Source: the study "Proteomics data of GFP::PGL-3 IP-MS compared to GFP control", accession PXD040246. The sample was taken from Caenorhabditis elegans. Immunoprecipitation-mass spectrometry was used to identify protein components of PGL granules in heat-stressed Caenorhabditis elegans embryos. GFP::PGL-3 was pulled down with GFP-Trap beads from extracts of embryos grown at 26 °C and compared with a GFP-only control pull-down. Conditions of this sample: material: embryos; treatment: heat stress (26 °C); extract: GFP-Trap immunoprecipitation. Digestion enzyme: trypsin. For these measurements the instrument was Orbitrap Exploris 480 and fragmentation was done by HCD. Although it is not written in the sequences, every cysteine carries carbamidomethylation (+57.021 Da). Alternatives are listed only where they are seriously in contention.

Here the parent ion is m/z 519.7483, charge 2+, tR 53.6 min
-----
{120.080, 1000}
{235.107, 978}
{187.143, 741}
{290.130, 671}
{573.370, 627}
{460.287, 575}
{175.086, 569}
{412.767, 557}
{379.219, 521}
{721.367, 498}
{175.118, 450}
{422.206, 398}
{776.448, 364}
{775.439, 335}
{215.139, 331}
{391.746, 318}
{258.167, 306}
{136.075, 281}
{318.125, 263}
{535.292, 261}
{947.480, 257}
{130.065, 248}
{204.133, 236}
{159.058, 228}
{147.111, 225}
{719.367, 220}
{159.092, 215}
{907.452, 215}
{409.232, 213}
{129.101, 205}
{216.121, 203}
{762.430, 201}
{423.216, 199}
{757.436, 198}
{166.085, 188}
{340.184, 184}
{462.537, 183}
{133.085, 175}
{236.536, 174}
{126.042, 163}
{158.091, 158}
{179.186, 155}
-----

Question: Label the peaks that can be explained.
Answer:
- y1+, 147.11
- y2+, 204.13
- y4+, 422.21
- y5+, 535.29
- y6+, 721.37
- y7+, 907.45
- b2+, 318.13
- y1-H2O+, 129.10
- a2+, 290.13
- immonium W, 159.09

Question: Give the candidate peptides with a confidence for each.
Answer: MWWISMGK
Confidence in the match: 0.99
Other contenders: none close

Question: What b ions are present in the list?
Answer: b2.

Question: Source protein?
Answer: tRNA/rRNA methyltransferase SpoU type domain-containing protein (CELE_T14B4.1, Q22484), residues 364 to 371.